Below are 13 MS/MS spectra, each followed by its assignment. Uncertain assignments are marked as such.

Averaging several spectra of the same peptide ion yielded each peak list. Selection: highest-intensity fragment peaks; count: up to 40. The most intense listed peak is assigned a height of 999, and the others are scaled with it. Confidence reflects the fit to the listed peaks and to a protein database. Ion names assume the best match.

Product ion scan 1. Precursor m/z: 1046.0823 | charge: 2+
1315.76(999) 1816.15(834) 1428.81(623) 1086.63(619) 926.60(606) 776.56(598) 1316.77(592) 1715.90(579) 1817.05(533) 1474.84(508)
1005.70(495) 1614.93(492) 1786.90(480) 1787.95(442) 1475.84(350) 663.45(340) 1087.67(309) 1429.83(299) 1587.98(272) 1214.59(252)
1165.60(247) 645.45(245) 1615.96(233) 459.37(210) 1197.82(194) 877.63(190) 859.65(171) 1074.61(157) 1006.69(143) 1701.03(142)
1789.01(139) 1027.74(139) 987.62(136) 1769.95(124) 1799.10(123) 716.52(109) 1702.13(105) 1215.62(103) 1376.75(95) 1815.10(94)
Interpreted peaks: 1315.76 is y11; 1816.15 is b13; 1428.81 is y12; 1086.63 is y9; 926.60 is y8; 776.56 is b4; 1316.77 is y11+i; 1715.90 is y14; 1817.05 is b13+i; 1474.84 is b10; 1005.70 is b6; 1614.93 is y13; 1475.84 is b10+i; 663.45 is b3; 1087.67 is y9+i; 1429.83 is y12+i; 1587.98 is b11; 1214.59 is y10; 1165.60 is b7; 645.45 is b3-H2O; 1615.96 is y13+i; 459.37 is b2-H2O; 877.63 is b5; 859.65 is b5-H2O; 1006.69 is b6+i; 1701.03 is b12; 987.62 is b6-H2O; 1799.10 is b13-NH3; 716.52 is y6; 1702.13 is b12+i; 1215.62 is y10+i
Top hit: [+304.2054]-ATWITQC[+57.0215]PLVLLDTR [0.99]
Modifications: an iTRAQ 8-plex tag on the N-terminus and carbamidomethylation on C7
Cleavages seen: 12 of 14
Stretches of unproven order: P8-L9, T14-R15

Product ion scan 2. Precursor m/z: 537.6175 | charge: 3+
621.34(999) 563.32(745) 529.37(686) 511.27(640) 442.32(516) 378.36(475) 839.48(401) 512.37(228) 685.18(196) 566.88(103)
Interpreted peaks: 563.32 is y4; 529.37 is b2; 511.27 is b2-H2O; 442.32 is b1; 512.37 is b2-H2O+i
Top hit: [+304.2054]-HSPFFAGYRPQ [0.90]
Modifications: an iTRAQ 8-plex tag on the N-terminus
Cleavages seen: 3 of 10
Stretches of unproven order: P3-G7, Y8-Q11

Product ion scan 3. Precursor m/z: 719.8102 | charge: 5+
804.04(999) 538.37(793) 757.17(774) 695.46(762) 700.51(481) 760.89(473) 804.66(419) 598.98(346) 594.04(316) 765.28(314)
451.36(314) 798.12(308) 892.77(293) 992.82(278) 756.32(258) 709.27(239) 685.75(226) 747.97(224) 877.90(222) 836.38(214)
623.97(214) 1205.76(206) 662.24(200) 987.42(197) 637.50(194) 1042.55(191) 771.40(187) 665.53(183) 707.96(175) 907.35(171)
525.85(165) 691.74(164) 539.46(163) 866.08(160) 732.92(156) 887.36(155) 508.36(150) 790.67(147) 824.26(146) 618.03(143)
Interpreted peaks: 538.37 is y2; 757.17 is y11^2; 700.51 is y10^2; 594.04 is y8^2; 451.36 is y1; 892.77 is y14^2; 992.82 is b13^2; 637.50 is y3; 1042.55 is b14^2; 525.85 is b4^2; 539.46 is y2+i
Top hit: [+304.2054]-VITK[+304.2054]PLTMATFGDVLNVPSYDSVSK[+304.2054] [0.90]
Modifications: an iTRAQ 8-plex tag on the N-terminus, an iTRAQ 8-plex tag on K4 and an iTRAQ 8-plex tag on K25
Cleavages seen: 9 of 24
Stretches of unproven order: V1-K4, P5-F11, G12-D13, N16-V17, P18-S22

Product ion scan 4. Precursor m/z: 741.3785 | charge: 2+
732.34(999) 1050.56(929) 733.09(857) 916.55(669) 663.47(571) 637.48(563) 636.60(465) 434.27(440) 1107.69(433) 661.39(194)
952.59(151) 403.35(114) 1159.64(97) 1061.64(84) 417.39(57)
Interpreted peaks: 732.34 is precursor-H2O^2; 916.55 is b7-H2O; 663.47 is b4; 434.27 is y4; 661.39 is y6; 417.39 is y4-NH3
Top hit: [+304.2054]-AASEASINGSN[+0.9840]R [0.45] or [+304.2054]-AASEASIN[+0.9840]GSNR [0.40]
Positional isomers that this scan does not fully resolve.

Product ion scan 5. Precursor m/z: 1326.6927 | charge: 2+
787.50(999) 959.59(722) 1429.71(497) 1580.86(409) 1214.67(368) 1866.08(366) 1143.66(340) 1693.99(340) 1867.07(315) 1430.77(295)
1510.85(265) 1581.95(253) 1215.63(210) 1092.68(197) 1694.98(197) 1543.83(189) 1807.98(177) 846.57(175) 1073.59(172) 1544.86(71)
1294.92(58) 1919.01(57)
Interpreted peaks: 787.50 is y8; 959.59 is y10; 1580.86 is b12; 1214.67 is y13; 1866.08 is b15; 1143.66 is y12; 1693.99 is b13; 1867.07 is b15+i; 1430.77 is y15; 1581.95 is b12+i; 1215.63 is y13+i; 1092.68 is b7-NH3; 1694.98 is b13+i; 1543.83 is y16; 1807.98 is y18; 1544.86 is y16+i
Top hit: [+304.2054]-VQLAETYLSQ[+0.9840]AALGDANADAIGR [0.55] or [+304.2054]-VQ[+0.9840]LAETYLSQAALGDANADAIGR [0.30]
Positional isomers that this scan does not fully resolve.

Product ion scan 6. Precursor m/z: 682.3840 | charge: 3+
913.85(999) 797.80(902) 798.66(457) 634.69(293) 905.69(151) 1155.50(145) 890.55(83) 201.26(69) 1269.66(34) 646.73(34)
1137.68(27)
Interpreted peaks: 797.80 is b12^2; 634.69 is b9^2; 1155.50 is b8; 890.55 is y5; 646.73 is y9^2; 1137.68 is b8-H2O
Top hit: [+304.2054]-DFGEETTALNIVK[+304.2054] [0.60]

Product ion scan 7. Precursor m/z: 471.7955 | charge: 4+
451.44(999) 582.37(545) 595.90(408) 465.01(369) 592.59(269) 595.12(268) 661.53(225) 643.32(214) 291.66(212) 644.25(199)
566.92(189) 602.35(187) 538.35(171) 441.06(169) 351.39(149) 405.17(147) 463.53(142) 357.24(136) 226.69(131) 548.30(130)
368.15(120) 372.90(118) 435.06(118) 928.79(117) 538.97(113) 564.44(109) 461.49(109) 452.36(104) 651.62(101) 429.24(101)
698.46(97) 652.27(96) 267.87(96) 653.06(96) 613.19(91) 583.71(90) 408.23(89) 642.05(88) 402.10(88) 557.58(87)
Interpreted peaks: 451.44 is y1; 582.37 is y2; 465.01 is b6^2; 592.59 is y8^2; 566.92 is b8^2; 602.35 is b3; 538.35 is b7^2; 928.79 is b6; 564.44 is y2-H2O; 452.36 is y1+i; 698.46 is y10^2; 652.27 is b10^2; 642.05 is y9^2
Top hit: [+304.2054]-AILVNIFGGIMK[+304.2054] [0.99]
Modifications: an iTRAQ 8-plex tag on the N-terminus and an iTRAQ 8-plex tag on K12
Cleavages seen: 8 of 11
Stretches of unproven order: A1-I2, N5-I6, G9-I10

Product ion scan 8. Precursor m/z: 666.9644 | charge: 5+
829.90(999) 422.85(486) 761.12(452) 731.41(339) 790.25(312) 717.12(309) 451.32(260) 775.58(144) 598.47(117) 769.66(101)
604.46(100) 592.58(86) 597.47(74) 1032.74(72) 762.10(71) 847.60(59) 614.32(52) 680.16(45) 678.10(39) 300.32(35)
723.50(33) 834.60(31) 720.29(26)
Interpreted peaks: 422.85 is b5^2; 761.12 is b11^2; 731.41 is b4; 790.25 is y12^2; 717.12 is y11^2; 451.32 is y1; 604.46 is y3-H2O; 1032.74 is y7; 847.60 is y5-NH3
Top hit: [+304.2054]-VVDLLYDTAIISSGFTPDSPAELGNK[+304.2054] [0.60]

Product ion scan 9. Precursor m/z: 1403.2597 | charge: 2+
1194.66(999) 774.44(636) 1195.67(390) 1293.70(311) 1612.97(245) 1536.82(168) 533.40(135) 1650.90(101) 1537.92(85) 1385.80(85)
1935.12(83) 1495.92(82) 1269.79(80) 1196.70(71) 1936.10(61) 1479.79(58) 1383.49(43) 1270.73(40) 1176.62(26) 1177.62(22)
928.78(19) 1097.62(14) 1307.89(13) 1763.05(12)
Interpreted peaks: 1194.66 is y11; 774.44 is b5; 1195.67 is y11+i; 1293.70 is y12; 1536.82 is y15; 533.40 is b2; 1537.92 is y15+i; 1385.80 is a12; 1935.12 is y19; 1495.92 is b13-NH3; 1269.79 is b10; 1936.10 is y19+i; 1479.79 is y14; 1270.73 is b10+i; 1176.62 is y11-H2O; 1097.62 is y10
Top hit: [+304.2054]-EVVAAPGVELGSVVPFTTMQGAVSR [0.90]
Modifications: an iTRAQ 8-plex tag on the N-terminus
Cleavages seen: 8 of 24
Stretches of unproven order: E1-V2, V3-A5, G7-L10, S12-V13, F16-R25

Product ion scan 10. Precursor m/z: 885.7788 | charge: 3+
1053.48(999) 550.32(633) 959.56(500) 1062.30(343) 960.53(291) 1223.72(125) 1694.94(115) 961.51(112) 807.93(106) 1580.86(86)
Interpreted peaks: 1053.48 is b15^2; 550.32 is y4; 1062.30 is y17^2; 807.93 is b11^2
Top hit: [+304.2054]-NLLC[+57.0215]PSSPFFFNTLYDPYR [0.60]

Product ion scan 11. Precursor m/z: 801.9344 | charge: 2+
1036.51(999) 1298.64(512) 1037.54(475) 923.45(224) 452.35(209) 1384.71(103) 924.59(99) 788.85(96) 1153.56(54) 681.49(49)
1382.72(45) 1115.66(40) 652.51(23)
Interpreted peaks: 1036.51 is y9; 1037.54 is y9+i; 923.45 is y8; 452.35 is b1; 924.59 is y8+i; 1115.66 is b7; 652.51 is a3
Top hit: [+304.2054]-FDLAFC[+57.0215]GSLLR [0.90]
Modifications: an iTRAQ 8-plex tag on the N-terminus and carbamidomethylation on C6
Cleavages seen: 4 of 10
Stretches of unproven order: A4-G7, S8-R11

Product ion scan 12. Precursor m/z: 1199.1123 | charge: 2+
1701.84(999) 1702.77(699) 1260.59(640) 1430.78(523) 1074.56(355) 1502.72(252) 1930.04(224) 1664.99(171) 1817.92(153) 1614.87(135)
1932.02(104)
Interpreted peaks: 1701.84 is y16; 1702.77 is y16+i; 1260.59 is y11; 1430.78 is y13; 1074.56 is y10; 1930.04 is y18; 1614.87 is y15
Top hit: [+304.2054]-YLDSLAGLWC[+57.0215]TALGGNEPR [0.90]
Modifications: an iTRAQ 8-plex tag on the N-terminus and carbamidomethylation on C10
Cleavages seen: 6 of 18
Stretches of unproven order: L2-D3, L5-A6, G7-L8, C10-R19

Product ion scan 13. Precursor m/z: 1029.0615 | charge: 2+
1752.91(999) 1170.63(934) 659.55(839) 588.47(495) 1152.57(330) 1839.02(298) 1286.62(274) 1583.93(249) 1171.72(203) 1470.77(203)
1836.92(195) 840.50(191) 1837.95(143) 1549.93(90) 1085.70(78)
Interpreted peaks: 1170.63 is y8; 659.55 is b4; 588.47 is b3; 1152.57 is y8-H2O; 1171.72 is y8+i; 840.50 is y5; 1549.93 is b12; 1085.70 is b8-H2O
Top hit: [+304.2054]-GILAIDESNATC[+57.0215]GK[+304.2054] [0.90]
Modifications: an iTRAQ 8-plex tag on the N-terminus, carbamidomethylation on C12 and an iTRAQ 8-plex tag on K14
Cleavages seen: 5 of 13
Stretches of unproven order: G1-L3, I5-D6, E7-N9, A10-C12, G13-K14

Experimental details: The sample was taken from Arabidopsis thaliana. The experiment used CID for fragmentation. MS2 resolution: low (0.5 m/z tolerance).